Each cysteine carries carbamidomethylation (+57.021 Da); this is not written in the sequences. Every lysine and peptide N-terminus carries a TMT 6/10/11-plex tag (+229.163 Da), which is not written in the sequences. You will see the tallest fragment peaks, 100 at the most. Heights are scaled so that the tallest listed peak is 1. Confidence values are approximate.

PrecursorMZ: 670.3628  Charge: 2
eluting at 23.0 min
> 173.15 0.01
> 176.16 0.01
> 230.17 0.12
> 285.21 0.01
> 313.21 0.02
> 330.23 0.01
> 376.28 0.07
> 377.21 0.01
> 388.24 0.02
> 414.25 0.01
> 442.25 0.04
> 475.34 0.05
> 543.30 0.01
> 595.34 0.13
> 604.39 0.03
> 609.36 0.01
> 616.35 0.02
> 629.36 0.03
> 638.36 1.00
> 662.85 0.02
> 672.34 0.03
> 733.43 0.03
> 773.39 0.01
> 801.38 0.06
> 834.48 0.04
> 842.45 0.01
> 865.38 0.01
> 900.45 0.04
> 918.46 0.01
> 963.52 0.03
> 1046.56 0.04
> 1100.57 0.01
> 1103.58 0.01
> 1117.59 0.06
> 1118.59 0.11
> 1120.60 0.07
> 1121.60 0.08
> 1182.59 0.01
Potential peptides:
1. M(+15.99)ETEEVK - strong, 90%
Molecular formula: C51[13C]8H100N10[15N]2O20S
Error: +0.3 ppm
Intensity explained: 67%
Bond coverage: 6 of 6
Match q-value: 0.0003
Observed mass: 1338.711 Da
Order not shown by the fragments: none
Peak annotations:
638.36,parent-CH4SO++
230.17,intact tag
376.28,y1+
801.38,b5-CH4SO+
475.34,y2+
834.48,y5+
900.45,b6-CH4SO+
442.25,b2-CH4SO+
733.43,y4+
963.52,y6+
604.39,y3+
672.34,b4-CH4SO+
543.30,b3-CH4SO+
865.38,b5+
377.21,b1+

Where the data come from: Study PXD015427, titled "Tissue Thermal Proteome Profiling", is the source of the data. The analysed material came from Rattus norvegicus. Proteolysis was carried out with trypsin. Tandem mass spectra were obtained on Q Exactive by means of HCD fragmentation.